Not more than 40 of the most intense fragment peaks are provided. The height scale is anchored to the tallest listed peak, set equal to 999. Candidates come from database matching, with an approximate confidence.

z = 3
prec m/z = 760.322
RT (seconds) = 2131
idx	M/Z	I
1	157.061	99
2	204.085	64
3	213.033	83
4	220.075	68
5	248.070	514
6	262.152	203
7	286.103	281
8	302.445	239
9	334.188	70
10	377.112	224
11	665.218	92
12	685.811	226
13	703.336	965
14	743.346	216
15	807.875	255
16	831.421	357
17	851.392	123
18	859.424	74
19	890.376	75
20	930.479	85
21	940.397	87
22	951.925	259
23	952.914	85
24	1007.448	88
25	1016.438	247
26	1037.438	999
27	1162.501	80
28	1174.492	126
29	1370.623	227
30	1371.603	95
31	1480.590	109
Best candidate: SC(cam)ESNSPFPVHPGTAE(me)C(cam)C(cam)TK
Confidence: very low
Observed mass: 2277.944 Da
Peaks accounted for: 940.397 is y8, 1037.438 is y9, 1174.492 is y10, 1370.623 is y12, 685.811 is y12++, 807.875 is y14++, 851.392 is y15++, 951.925 is y17++, 1016.438 is y18++, 248.070 is b2, 377.112 is b3, 665.218 is b6, 1007.448 is y18-H2O++, 220.075 is a2, 334.188 is internal PVH

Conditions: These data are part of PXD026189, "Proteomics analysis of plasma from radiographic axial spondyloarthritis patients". Species of origin: Homo sapiens. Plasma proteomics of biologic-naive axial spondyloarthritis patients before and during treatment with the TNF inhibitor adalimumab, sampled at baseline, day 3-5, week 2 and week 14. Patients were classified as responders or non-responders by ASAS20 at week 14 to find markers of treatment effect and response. Peptides were produced with trypsin as the protease. Acquisition instrument: Q Exactive HF.